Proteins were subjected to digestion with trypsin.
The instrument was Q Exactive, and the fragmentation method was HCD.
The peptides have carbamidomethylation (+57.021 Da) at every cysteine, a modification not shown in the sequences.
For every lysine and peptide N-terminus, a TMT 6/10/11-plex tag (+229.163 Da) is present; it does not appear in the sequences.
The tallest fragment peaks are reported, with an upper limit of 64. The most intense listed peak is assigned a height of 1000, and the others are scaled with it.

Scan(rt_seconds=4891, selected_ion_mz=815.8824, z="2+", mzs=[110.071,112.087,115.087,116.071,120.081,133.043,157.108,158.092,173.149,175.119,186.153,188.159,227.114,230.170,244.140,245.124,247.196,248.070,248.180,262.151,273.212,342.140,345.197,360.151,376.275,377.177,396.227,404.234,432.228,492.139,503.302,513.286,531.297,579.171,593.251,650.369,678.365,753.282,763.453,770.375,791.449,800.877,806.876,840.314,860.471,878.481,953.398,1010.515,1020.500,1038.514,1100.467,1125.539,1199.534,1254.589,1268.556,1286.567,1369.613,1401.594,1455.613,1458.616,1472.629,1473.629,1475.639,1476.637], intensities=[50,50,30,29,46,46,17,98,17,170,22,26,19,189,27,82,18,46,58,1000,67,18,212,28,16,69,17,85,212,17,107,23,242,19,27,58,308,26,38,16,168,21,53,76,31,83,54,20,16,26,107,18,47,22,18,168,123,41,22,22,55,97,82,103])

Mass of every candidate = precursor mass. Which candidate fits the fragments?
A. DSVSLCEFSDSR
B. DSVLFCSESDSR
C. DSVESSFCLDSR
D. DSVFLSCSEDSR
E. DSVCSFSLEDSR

Answer: D
Matched b and y ions by option: 12 for A, 15 for B, 11 for C, 20 for D and 12 for E.

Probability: 0.99
Interpreted peaks: 175.119 y1 +R, 262.151 y2 +S, 377.177 y3 +D, 593.251 y5 +SE, 753.282 y6 +C, 840.314 y7 +S, 953.398 y8 +L, 1100.467 y9 +F, 1199.534 y10 +V, 1286.567 y11 +S, 345.197 b1 +D, 432.228 b2 +S, 531.297 b3 +V, 678.365 b4 +F, 791.449 b5 +L, 878.481 b6 +S, 1038.514 b7 +C, 1125.539 b8 +S, 1254.589 b9 +E, 1369.613 b10 +D, 157.108 y1-H2O, 158.092 y1-NH3, 244.140 y2-H2O, 245.124 y2-NH3, 360.151 y3-NH3, 1268.556 y11-H2O, 513.286 b3-H2O, 860.471 b6-H2O, 1020.500 b7-H2O, 404.234 a2, 503.302 a3, 650.369 a4, 763.453 a5, 1010.515 a7, 806.876 parent-H2O++, 248.070 internal-SC, 492.139 internal-CSED, 112.087 imm(R-NH3), 120.081 imm(F), 133.043 imm(C(cam)), 230.170 cleaved tag